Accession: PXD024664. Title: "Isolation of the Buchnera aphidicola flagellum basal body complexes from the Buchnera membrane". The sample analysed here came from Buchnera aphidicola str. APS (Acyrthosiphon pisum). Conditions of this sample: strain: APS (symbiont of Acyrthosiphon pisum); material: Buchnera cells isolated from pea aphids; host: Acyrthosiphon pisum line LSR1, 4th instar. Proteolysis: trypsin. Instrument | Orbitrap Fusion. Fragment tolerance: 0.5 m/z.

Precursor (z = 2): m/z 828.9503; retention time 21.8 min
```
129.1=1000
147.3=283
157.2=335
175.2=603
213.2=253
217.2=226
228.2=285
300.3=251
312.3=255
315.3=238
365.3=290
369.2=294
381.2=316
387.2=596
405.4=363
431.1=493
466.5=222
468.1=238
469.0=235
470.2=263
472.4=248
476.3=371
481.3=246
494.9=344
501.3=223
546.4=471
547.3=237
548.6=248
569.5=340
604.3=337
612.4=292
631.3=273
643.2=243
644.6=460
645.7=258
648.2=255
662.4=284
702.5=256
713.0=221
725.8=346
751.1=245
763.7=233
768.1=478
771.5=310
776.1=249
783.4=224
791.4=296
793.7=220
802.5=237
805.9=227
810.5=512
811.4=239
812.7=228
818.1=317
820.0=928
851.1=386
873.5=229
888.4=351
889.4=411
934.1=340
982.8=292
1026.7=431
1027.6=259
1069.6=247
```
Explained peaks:
147.3  y_1
476.3  y_4
604.3  y_5
889.4  y_8
1026.7  y_9
771.5  y_14²⁺
217.2  b_2
405.4  b_4
631.3  b_6
129.1  y_1-H2O
300.3  b_3-H2O
387.2  b_4-H2O
820.0  prec-H2O²⁺
1027.6  y_9 iso1
Suggested sequence: DTTSILHTAIQSNKK
Confidence: 0.99
Chemical formula: C70H121N21O25
Error: +1.1 ppm
Cleavages seen: 8 of 14
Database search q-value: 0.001
Stretches of unproven order: T3-S4, T8-I10, S12-K14